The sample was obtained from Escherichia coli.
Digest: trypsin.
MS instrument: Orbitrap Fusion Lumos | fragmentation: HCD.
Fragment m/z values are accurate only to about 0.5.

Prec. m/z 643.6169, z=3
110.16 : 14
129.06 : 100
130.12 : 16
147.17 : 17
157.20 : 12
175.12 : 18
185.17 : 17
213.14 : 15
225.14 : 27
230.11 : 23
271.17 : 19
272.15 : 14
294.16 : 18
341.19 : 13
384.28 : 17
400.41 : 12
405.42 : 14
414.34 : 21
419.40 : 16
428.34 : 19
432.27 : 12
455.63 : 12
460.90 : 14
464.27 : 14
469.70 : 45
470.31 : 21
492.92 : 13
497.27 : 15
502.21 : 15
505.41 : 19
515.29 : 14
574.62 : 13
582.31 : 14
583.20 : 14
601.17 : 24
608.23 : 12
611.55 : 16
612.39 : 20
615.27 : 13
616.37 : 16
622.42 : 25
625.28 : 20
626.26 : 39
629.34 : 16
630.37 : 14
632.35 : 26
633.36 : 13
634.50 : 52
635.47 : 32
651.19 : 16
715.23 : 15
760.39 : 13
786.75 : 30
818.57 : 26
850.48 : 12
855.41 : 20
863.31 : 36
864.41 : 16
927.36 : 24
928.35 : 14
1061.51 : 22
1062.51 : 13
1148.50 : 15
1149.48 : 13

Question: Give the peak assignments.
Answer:
147.17 → y1
294.16 → y2
715.23 → y5
927.36 → y7
464.27 → y7^2
651.19 → y10^2
850.48 → y13^2
230.11 → b2
515.29 → b4
629.34 → b5
855.41 → b7
428.34 → b7^2
608.23 → b10^2
818.57 → b13^2
129.06 → y1-H2O
213.14 → b2-NH3
341.19 → b3-H2O
612.39 → b5-NH3
419.40 → b7-H2O^2
492.92 → b8-H2O^2
928.35 → y7 M+1

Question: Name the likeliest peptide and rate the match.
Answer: TKERNPEM[+15.9949]PDYEEM[+15.9949]K
Reliability: very strong

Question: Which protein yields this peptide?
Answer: Probable dimethyl sulfoxide reductase chain YnfF (ynfF, P77783), residues 591 to 605.